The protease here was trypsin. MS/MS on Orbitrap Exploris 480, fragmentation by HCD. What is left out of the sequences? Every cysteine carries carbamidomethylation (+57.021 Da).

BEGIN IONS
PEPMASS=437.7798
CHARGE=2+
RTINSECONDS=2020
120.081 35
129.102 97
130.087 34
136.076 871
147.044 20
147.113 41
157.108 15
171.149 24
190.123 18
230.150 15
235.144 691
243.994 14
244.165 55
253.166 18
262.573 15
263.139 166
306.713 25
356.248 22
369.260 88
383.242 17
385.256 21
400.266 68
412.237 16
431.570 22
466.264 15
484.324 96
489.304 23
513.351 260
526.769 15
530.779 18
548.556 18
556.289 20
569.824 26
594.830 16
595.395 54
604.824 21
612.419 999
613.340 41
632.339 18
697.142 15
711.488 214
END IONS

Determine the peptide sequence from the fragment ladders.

Neutral mass 873.545 Da (precursor m/z 437.7798, 2+).

y-ion series, C-terminus onward, starting at 19.018 (water plus a proton):
y1 147.113: +128.095 = K
y2 244.165: +97.052 = P
y3 400.266: +156.101 = R
y4 513.351: +113.085 = L/I
y5 612.419: +99.068 = V
y6 711.488: +99.069 = V
Last y -> MH+ (whole peptide): 163.06 = Y

The spectrum matches YVVIRPK, whose calculated mass is 873.544 Da. The steps do not tell L from I, so the letters chosen there are not shown by the ladders.

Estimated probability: 0.99
Peak labels: [(129.102, "y1-18"), (130.087, "y1-17"), (136.076, "Y immonium"), (147.113, "y1"), (235.144, "a2"), (244.165, "y2"), (263.139, "b2"), (306.713, "y5^2+"), (356.248, "y6^2+"), (369.260, "internal VIR"), (383.242, "y3-17"), (400.266, "y3"), (513.351, "y4"), (595.395, "y5-17"), (612.419, "y5"), (711.488, "y6")]